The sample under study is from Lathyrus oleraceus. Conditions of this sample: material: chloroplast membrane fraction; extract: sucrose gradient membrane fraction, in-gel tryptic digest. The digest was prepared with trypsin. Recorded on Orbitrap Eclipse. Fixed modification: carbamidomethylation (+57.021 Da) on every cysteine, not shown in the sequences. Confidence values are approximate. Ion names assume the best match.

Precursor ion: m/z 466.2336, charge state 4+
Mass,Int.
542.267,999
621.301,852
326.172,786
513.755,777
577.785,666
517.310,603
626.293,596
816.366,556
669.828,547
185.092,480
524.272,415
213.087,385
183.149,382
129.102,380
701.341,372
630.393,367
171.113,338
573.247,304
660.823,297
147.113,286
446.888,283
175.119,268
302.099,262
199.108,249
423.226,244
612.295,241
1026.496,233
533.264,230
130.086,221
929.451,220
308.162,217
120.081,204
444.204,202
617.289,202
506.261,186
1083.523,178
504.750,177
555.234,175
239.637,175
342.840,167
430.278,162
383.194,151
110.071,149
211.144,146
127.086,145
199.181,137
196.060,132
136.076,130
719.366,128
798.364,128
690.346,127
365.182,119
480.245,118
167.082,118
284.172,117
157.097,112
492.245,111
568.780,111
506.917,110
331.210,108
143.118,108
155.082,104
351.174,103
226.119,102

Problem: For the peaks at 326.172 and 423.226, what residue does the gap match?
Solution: Subtraction gives 97.054, which matches the residue mass of proline (P) (97.053).

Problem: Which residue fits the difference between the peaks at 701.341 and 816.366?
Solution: The separation is 115.025, consistent with aspartate (D) at residue mass 115.027.

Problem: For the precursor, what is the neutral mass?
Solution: Using (m/z − 1.00728) × 4, the mass is 1860.905 Da.

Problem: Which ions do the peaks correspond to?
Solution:
* 147.113 = y1 +K
* 284.172 = y2 +H
* 444.204 = y3 +C
* 573.247 = y4 +E
* 701.341 = y5 +K
* 351.174 = y5++
* 816.366 = y6 +D
* 929.451 = y7 +L
* 1026.496 = y8 +P
* 513.755 = y8++
* 342.840 = y8+++
* 1083.523 = y9 +G
* 542.267 = y9++
* 577.785 = y10++ +A
* 621.301 = y11++ +S
* 669.828 = y12++ +P
* 446.888 = y12+++
* 213.087 = b2 +DP
* 326.172 = b3 +I
* 423.226 = b4 +P
* 524.272 = b5 +T
* 129.102 = y1-H2O
* 130.086 = y1-NH3
* 555.234 = y4-H2O
* 798.364 = y6-H2O
* 504.750 = y8-H2O++
* 533.264 = y9-H2O++
* 568.780 = y10-H2O++
* 612.295 = y11-H2O++
* 660.823 = y12-H2O++
* 308.162 = b3-H2O
* 506.261 = b5-H2O
* 690.346 = b7-H2O
* 185.092 = a2
* 127.086 = int(GP-CO)
* 155.082 = int(GP)
* 171.113 = int(PT-CO)
* 183.149 = int(PI-CO)
* 199.108 = int(PT)
* 211.144 = int(PI)
* 226.119 = int(AGP)
* 383.194 = int(PTPS)
* 110.071 = imm(H)

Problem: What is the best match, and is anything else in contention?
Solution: DPIPTPSAGPLDKECHK
Confidence in the match: 95%